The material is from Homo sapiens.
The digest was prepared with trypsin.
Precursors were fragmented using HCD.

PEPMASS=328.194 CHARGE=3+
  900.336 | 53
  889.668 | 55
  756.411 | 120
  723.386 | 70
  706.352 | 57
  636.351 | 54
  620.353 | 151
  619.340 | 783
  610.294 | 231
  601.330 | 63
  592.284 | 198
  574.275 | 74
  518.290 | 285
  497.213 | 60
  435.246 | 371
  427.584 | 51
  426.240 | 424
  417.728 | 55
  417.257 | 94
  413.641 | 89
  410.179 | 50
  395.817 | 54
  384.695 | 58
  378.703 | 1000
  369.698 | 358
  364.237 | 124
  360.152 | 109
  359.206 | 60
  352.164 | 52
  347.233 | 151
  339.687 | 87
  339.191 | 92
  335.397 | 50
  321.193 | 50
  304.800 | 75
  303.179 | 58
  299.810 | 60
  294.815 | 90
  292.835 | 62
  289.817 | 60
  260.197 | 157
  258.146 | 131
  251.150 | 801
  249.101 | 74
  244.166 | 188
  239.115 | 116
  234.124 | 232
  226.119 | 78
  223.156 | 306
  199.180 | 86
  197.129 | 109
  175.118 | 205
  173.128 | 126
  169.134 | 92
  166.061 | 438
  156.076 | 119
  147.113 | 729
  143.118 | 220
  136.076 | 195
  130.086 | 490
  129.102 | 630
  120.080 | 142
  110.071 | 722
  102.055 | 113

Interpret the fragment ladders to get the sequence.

Precursor record: m/z 328.194 | charge 3+ | neutral mass 981.560 Da.

y ions in order from the C-terminus, measured from water plus a proton (19.018):
y1 147.113: +128.095 = K
y2 260.197: +113.084 = L/I
y3 347.233: +87.036 = S
y5 518.290: +171.057 = a gap that could be G + N
y6 619.340: +101.050 = T
y7 756.411: +137.071 = H
Remainder from the last y ion to MH+: 226.16 = maybe L/I + L/I

Reading the b ions from the N-terminus, with a proton (1.007) as the start:
b 364.237: +363.230 = an unread stretch
b 636.351: +272.114 = an unread stretch
b 723.386: +87.035 = S
Gap between the last b ion and the whole peptide (MH+, less water): 241.17 = a gap that could be K + L/I

Sequence with mass gaps: <226.16>HT<171.057>SLK. L is written for L/I.

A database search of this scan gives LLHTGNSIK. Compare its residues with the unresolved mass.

226.16 = LL (calculated 226.168)
171.057 = GN (calculated 171.064)
Its calculated mass is 981.561 Da, and the precursor gives 981.560.

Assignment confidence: 0.95
Fragment annotation: 110.071 (imm. H), 129.102 (y1-H2O+), 130.086 (y1-NH3+), 147.113 (y1+), 199.180 (a2+), 223.156 (int. LH-CO), 239.115 (int. HT), 251.150 (int. LH), 260.197 (y2+), 347.233 (y3+), 360.152 (int. TGNS), 364.237 (b3+), 369.698 (y7-H2O++), 378.703 (y7++), 410.179 (int. HTGN), 426.240 (y8-H2O++), 435.246 (y8++), 518.290 (y5+), 601.330 (y6-H2O+), 619.340 (y6+), 636.351 (b6+), 706.352 (b7-NH3+), 723.386 (b7+), 756.411 (y7+)